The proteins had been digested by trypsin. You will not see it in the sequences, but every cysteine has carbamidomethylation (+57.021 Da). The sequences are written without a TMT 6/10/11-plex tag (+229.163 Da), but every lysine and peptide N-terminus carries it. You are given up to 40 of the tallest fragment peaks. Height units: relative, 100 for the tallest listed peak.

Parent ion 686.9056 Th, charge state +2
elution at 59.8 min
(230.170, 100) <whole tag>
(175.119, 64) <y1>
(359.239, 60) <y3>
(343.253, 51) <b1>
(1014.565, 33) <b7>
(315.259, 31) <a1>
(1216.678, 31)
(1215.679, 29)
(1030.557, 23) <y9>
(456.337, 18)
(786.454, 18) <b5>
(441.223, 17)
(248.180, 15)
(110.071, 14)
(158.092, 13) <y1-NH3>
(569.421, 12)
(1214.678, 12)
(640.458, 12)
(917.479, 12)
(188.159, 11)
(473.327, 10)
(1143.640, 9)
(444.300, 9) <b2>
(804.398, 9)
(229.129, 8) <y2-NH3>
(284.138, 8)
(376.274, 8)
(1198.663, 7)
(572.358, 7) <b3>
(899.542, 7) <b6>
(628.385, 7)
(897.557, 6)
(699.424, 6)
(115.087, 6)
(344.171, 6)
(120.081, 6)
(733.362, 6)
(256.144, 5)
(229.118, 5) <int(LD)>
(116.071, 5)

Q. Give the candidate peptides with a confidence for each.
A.
1) LTQDVLDIAR: strong, 90%

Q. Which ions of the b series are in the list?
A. b1, b2, b3, b5, b6 and b7.